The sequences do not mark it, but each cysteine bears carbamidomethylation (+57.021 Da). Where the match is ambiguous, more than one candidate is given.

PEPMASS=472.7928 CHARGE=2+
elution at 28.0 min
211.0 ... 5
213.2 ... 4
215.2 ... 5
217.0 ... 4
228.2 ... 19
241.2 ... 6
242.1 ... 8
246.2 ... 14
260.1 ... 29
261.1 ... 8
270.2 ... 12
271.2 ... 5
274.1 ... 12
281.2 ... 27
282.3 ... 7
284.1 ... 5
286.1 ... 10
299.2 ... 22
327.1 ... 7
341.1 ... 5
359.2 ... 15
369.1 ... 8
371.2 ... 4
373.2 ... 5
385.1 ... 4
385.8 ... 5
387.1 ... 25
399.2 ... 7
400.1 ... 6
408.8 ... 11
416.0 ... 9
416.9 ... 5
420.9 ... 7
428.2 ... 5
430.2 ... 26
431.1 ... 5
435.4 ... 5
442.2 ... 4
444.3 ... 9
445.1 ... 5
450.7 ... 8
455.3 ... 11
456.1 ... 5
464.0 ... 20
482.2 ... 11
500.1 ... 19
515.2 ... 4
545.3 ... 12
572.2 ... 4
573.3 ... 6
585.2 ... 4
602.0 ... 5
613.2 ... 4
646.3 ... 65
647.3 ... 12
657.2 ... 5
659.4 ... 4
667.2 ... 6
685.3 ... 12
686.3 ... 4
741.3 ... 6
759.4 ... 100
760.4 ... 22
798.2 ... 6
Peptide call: GKLTDGLIK
Est. probability: 99%
PTMs: none
Formula: C42H77N11O13
Calculated monoisotopic mass: 943.5702 Da
Error: +0.9 ppm
Bonds covered: 7 of 8
Protein: Oligosaccharides import ATP-binding protein MsmX (msmX, P94360)
Position in protein: 245-253
Taxon: Bacillus subtilis
Measured neutral mass: 943.571 Da
Order not fixed by the main ion series: I8-K9
Labelled peaks: 242.1 is y2-18 | 260.1 is y2 | 299.2 is b3 | 373.2 is y3 | 430.2 is y4 | 431.1 is y4 M+1 | 444.3 is y8^2 | 464.0 is parent-18^2 | 515.2 is b5 | 545.3 is y5 | 572.2 is b6 | 646.3 is y6 | 647.3 is y6 M+1 | 667.2 is b7-18 | 685.3 is b7 | 686.3 is b7 M+1 | 741.3 is y7-18 | 759.4 is y7 | 760.4 is y7 M+1

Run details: Sample origin: Bacillus subtilis subsp. subtilis NCIB 3610 = ATCC 6051 = DSM 10. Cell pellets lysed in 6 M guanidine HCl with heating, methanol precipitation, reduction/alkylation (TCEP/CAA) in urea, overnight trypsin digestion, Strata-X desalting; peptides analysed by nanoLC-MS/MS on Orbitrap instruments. The sample: strain: NCIB 3610; material: pellicle biofilm cells; time: 32 h. Peptides were produced with trypsin as the protease. Fragmentation by HCD. Fragment tolerance: 0.5 m/z.